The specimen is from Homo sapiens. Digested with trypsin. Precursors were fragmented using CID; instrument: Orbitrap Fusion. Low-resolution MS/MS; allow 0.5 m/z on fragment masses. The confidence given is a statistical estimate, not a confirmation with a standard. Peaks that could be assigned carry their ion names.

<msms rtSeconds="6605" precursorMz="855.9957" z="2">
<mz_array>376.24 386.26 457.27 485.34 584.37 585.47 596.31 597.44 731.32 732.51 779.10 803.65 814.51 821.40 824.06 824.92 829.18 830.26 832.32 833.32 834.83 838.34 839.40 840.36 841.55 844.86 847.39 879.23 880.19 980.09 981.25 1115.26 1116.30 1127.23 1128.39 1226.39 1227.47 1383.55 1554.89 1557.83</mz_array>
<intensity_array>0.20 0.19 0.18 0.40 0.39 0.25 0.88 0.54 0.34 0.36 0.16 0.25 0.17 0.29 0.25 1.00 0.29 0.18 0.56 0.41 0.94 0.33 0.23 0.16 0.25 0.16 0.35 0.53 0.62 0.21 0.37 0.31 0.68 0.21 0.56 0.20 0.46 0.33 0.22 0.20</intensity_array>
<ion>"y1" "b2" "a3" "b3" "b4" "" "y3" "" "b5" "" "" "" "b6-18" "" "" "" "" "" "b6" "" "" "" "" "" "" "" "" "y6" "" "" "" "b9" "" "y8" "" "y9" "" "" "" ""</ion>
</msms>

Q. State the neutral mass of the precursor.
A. That works out to 1709.977 Da: (m/z − 1.00728) × 2.

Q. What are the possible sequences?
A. [TMT6plex]-VGVVFTPADYGK[TMT6plex] - confident, 99%

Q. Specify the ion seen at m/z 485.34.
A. At m/z 485.34: b3, corresponding to the first 3 residues (VGV), charge 1+.

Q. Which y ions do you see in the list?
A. y1, y3, y6, y8 and y9.

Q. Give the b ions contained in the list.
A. b2, b3, b4, b5, b6 and b9.

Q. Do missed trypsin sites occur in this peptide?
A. Zero missed sites.